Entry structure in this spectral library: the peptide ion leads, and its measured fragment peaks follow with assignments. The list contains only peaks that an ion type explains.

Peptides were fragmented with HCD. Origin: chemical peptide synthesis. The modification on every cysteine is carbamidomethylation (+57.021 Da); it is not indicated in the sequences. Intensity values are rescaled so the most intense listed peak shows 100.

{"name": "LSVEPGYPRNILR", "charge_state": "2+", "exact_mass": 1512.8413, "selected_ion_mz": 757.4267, "ms2": [[136.075, 8, "Y immonium"], [155.081, 8, "internal PG"], [158.092, 4, "y1-NH3"], [159.113, 8, "internal SV-CO"], [173.128, 8, "a2"], [175.119, 47, "y1"], [183.112, 4, "b2-H2O"], [187.108, 7, "internal SV"], [201.123, 26, "b2"], [229.118, 6, "internal VE"], [282.181, 29, "b3-H2O"], [288.203, 3, "y2"], [300.190, 5, "b3"], [316.149, 5, "internal SVE"], [318.144, 6, "internal PGY"], [376.229, 4, "y6-NH3++"], [384.745, 6, "y6++"], [429.236, 4, "b4"], [498.300, 3, "y4-NH3"], [515.330, 6, "y4"], [534.800, 20, "y9-NH3++"], [543.313, 100, "y9++"], [599.327, 3, "y10-NH3++"], [607.834, 5, "y10++"], [657.366, 6, "y11++"], [685.341, 2, "internal PGYPRN"], [700.883, 7, "y12++"], [748.424, 8, "parent-H2O++"], [751.455, 27, "y6-NH3"], [914.519, 5, "y7-NH3"], [971.544, 11, "y8-NH3"], [1068.594, 49, "y9-NH3"], [1085.617, 13, "y9"], [1197.634, 8, "y10-NH3"], [1226.646, 3, "b11"], [1296.707, 3, "y11-NH3"], [1311.745, 12, "a12"], [1339.746, 7, "b12"], [1383.742, 3, "y12-NH3"]]}
How sure: secure, 99%

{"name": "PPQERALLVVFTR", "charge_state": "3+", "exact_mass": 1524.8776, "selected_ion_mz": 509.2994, "ms2": [[120.081, 16, "F immonium"], [175.119, 9, "y1"], [348.193, 3, "internal VFT"], [396.721, 3, "b7++"], [423.234, 9, "y3"], [453.264, 5, "b8++"], [476.948, 10, "y12+++"], [502.802, 2, "b9++"], [503.295, 3, "parent-H2O+++"], [522.303, 12, "y4"], [537.844, 3, "y9++"], [602.369, 4, "y10++"], [621.373, 8, "y5"], [666.391, 16, "y11++"], [705.907, 4, "y12-H2O++"], [706.407, 7, "y12-NH3++"], [714.918, 100, "y12++"], [734.460, 3, "y6"], [905.514, 2, "b8"]]}
How sure: secure, 99%